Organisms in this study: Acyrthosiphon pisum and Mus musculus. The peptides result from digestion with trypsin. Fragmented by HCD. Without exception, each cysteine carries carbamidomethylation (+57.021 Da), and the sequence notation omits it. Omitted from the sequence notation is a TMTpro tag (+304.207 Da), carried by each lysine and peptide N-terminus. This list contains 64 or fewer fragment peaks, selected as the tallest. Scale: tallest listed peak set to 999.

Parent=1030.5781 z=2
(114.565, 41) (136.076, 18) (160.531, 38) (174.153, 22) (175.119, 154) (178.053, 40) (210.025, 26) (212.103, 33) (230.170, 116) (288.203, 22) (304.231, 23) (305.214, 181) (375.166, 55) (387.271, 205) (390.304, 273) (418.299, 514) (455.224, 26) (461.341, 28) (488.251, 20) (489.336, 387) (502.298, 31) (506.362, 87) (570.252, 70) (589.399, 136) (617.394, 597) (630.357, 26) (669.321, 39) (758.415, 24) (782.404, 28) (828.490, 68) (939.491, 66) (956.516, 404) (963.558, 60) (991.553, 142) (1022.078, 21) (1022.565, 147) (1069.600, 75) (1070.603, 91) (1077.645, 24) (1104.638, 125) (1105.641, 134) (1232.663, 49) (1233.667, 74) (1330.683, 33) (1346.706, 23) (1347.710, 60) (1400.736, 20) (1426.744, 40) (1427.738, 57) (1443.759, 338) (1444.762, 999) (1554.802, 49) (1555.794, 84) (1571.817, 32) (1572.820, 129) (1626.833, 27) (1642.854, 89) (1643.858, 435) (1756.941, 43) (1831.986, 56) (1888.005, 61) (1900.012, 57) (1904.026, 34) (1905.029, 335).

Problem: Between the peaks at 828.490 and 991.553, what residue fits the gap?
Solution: Gap of 163.063 observed, consistent with residue mass 163.063 for tyrosine (Y).

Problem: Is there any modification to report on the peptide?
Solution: No, there is none to report.

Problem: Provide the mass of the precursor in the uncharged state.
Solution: 2059.142 Da, the result of (m/z minus 1.00728) times 2.

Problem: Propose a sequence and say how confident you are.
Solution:
- IAQPNYIPTQQDVLR - firm, 99%

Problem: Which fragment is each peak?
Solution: 175.119 = y1 | 288.203 = y2 | 387.271 = y3 | 502.298 = y4 | 630.357 = y5 | 758.415 = y6 | 956.516 = y8 | 1069.600 = y9 | 1232.663 = y10 | 1346.706 = y11 | 1443.759 = y12 | 1571.817 = y13 | 1642.854 = y14 | 418.299 = b1 | 489.336 = b2 | 617.394 = b3 | 828.490 = b5 | 991.553 = b6 | 1104.638 = b7 | 939.491 = y8-NH3 | 1426.744 = y12-NH3 | 1554.802 = y13-NH3 | 390.304 = a1 | 461.341 = a2 | 589.399 = a3 | 963.558 = a6 | 212.103 = internal-PN | 375.166 = internal-PNY | 455.224 = internal-PTQQ | 488.251 = internal-PNYI | 570.252 = internal-PTQQD | 669.321 = internal-PTQQDV | 136.076 = immonium Y | 305.214 = whole tag | 1070.603 = y9+i | 1105.641 = b7+i | 1233.667 = y10+i | 1427.738 = y12-NH3+i | 1555.794 = y13-NH3+i

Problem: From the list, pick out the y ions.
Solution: y1, y2, y3, y4, y5, y6, y8, y9, y10, y11, y12, y13 and y14.

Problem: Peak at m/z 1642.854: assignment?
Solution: The m/z 1642.854 peak is y14, meaning the last 14 residues (AQPNYIPTQQDVLR), charge 1+.

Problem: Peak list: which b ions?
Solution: b1, b2, b3, b5, b6 and b7.

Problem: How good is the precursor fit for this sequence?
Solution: That is an error of +1.4 ppm, since the calculated m/z is 1030.5766.